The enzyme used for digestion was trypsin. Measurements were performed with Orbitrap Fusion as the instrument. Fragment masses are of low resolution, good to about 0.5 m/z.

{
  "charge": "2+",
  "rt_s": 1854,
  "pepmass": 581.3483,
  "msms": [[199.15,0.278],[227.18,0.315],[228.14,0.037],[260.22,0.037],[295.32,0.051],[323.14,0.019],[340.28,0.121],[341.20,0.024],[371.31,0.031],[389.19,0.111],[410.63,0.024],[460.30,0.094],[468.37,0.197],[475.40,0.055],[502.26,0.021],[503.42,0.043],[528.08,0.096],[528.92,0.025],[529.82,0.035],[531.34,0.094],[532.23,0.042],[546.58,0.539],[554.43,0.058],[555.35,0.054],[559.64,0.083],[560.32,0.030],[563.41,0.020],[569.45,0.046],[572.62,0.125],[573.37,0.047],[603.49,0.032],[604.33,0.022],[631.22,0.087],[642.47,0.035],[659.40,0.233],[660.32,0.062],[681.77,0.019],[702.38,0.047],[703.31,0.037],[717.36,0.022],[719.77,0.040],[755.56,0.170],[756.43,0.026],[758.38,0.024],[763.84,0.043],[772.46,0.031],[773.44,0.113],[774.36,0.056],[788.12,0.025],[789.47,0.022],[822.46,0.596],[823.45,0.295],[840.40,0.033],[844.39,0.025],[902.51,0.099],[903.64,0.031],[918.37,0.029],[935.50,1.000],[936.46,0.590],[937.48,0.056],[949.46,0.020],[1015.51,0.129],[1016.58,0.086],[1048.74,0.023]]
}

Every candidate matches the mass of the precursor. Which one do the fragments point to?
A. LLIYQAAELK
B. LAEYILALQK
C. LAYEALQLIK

A (LLIYQAAELK).

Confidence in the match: 99%
Marked peaks:
mz,ion
260.22,y2
389.19,y3
460.30,y4
531.34,y5
659.40,y6
822.46,y7
935.50,y8
468.37,y8++
1048.74,y9
227.18,b2
340.28,b3
503.42,b4
702.38,b6
773.44,b7
902.51,b8
1015.51,b9
371.31,y3-H2O
755.56,b7-H2O
199.15,a2
475.40,a4
572.62,precursor-H2O++
532.23,y5 isotope
660.32,y6 isotope
774.36,b7 isotope
823.45,y7 isotope
903.64,b8 isotope
936.46,y8 isotope
1016.58,b9 isotope